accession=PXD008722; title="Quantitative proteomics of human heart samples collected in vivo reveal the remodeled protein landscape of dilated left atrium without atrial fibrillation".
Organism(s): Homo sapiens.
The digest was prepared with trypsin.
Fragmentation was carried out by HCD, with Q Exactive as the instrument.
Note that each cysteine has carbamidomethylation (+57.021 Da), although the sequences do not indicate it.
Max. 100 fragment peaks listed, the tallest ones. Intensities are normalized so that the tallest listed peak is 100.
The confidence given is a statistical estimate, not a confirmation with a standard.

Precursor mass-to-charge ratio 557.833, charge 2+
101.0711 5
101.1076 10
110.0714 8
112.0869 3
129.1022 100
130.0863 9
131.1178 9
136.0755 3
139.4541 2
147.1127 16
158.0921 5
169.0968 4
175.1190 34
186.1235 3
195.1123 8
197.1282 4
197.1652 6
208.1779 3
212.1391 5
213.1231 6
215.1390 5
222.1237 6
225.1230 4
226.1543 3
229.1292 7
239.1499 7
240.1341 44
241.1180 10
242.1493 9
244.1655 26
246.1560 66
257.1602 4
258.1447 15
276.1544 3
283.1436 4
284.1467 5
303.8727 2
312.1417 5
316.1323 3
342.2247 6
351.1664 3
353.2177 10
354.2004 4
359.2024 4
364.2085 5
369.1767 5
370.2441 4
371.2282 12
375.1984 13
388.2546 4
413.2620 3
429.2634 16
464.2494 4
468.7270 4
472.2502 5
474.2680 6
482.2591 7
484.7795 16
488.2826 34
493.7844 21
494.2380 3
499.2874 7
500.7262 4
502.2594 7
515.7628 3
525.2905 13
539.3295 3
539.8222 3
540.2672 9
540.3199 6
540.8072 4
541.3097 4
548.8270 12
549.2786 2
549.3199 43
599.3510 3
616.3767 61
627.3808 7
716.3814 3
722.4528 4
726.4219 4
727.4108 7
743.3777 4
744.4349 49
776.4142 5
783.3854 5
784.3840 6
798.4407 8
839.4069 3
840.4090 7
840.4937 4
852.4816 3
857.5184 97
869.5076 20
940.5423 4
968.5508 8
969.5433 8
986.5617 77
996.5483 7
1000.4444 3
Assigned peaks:
175.1190 → y1
246.1560 → y2
375.1984 → y3
488.2826 → y4
616.3767 → y5
744.4349 → y6
857.5184 → y7
429.2634 → y7(2+)
986.5617 → y8
493.7844 → y8(2+)
258.1447 → b2
371.2282 → b3
499.2874 → b4
627.3808 → b5
869.5076 → b7
940.5423 → b8
158.0921 → y1-NH3
229.1292 → y2-NH3
599.3510 → y5-NH3
726.4219 → y6-H2O
727.4108 → y6-NH3
364.2085 → y6-NH3(2+)
840.4937 → y7-NH3
968.5508 → y8-H2O
969.5433 → y8-NH3
484.7795 → y8-H2O(2+)
240.1341 → b2-H2O
241.1180 → b2-NH3
353.2177 → b3-H2O
354.2004 → b3-NH3
482.2591 → b4-NH3
722.4528 → b6-H2O
852.4816 → b7-NH3
101.1076 → a1
548.8270 → precursor-H2O(2+)
549.3199 → precursor-NH3(2+)
242.1493 → int IQ
257.1602 → int QK
370.2441 → int IQK
101.0711 → Q immonium
112.0869 → R-NH3 immonium
Potential peptides:
1. KQ(+0.98)IQKLEAR 50%
2. KQ(+0.98)LQKLEAR 50%